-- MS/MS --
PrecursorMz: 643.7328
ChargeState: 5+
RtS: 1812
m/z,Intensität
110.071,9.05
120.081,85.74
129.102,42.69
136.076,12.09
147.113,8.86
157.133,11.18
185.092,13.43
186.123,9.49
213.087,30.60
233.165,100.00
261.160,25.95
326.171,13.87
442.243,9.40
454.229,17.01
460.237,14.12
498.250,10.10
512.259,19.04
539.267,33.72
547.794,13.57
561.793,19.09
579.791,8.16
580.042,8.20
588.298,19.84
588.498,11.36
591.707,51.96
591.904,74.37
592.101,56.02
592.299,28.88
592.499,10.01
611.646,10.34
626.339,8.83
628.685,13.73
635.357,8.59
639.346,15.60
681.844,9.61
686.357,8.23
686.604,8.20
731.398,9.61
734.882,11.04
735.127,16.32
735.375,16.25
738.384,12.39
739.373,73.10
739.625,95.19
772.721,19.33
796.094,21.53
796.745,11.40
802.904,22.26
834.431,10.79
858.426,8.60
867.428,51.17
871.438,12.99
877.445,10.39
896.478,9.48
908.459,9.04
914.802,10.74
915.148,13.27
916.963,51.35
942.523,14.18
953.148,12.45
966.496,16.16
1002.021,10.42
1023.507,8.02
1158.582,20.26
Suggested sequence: FLPDLQGKPSEAVVEELARTDEGYKHASK (firm, 99%)
Mods: none
Molecular formula: C142H224N38O47
Calculated monoisotopic mass: 3213.6306 Da
Share of listed intensity explained: 59%
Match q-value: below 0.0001
Peaks accounted for: 233.165 = a2; 120.081 = immonium F; 591.904 = y27^5 isotope; 592.101 = y27^5 2nd isotope; 591.707 = y27^5; 916.963 = y16++; 867.428 = y15++; 129.102 = y1-H2O; 592.299 = y27^5 3rd isotope; 261.160 = b2; 802.904 = y14++; 1158.582 = y21++; 772.721 = y21+++; 454.229 = internal PDLQ; 966.496 = y17++; 639.346 = internal PDLQGK; 460.237 = y8++; 326.171 = internal LPD; 953.148 = y26+++; 738.384 = y13++; 136.076 = immonium Y; 834.431 = y23+++; 914.802 = y25+++; 1002.021 = y18++; 611.646 = y16+++; 681.844 = y12++; 442.243 = y4; 110.071 = immonium H; 908.459 = y16-NH3++; 147.113 = y1; 858.426 = y15-H2O++; 1023.507 = b28+++

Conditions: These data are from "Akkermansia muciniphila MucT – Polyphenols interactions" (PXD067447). The origin of the sample is Akkermansia muciniphila ATCC BAA-835. The sample: strain: MucT (ATCC BAA-835); material: cells; medium: basal medium; treatment: vehicle control; time: 21 h. Protease: trypsin. Peptides were fragmented with HCD and the spectra were recorded on Orbitrap Exploris 480.